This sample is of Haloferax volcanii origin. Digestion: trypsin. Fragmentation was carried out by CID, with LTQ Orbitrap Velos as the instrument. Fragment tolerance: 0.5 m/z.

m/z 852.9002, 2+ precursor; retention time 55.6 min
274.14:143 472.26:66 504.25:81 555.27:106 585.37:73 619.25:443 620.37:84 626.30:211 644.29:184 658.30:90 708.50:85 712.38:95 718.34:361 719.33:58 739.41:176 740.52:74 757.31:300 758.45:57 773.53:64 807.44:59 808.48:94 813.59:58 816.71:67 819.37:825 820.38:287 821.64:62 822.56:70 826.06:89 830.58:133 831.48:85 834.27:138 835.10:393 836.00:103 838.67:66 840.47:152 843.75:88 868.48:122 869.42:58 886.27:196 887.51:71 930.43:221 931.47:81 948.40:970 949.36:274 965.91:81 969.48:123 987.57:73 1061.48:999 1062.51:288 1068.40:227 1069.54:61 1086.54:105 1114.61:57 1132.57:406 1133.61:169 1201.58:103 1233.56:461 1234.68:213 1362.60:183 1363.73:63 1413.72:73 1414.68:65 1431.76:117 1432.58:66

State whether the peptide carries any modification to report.
No reportable modification.

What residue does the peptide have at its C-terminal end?
R, that is, arginine.

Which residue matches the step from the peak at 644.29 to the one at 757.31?
Subtraction gives 113.02, which matches the residue mass of leucine or isoleucine (L/I) (113.08).

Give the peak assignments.
ion	m/z
y2	274.14
y4	504.25
y5	619.25
y6	718.34
y7	819.37
y8	948.40
y9	1061.48
y10	1132.57
y11	1233.56
y12	1362.60
b5	472.26
b7	644.29
b8	757.31
b9	886.27
b10	987.57
b11	1086.54
b12	1201.58
y8-H2O	930.43
y10-H2O	1114.61
y13-H2O²⁺	708.50
b6-H2O	555.27
b7-H2O	626.30
b8-H2O	739.41
b10-H2O	969.48
b11-H2O	1068.40
b14-H2O	1413.72
precursor-H2O²⁺	843.75
y5 M+1	620.37
y6 M+1	719.33
b8-H2O M+1	740.52
b8 M+1	758.45
y7 M+1	820.38
y8-H2O M+1	931.47
y8 M+1	949.36
y9 M+1	1062.51
b11-H2O M+1	1069.54
y10 M+1	1133.61
y11 M+1	1234.68
y12 M+1	1363.73
b14-H2O M+1	1414.68

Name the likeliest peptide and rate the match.
#1 VGDAETALETVDDDVR	0.99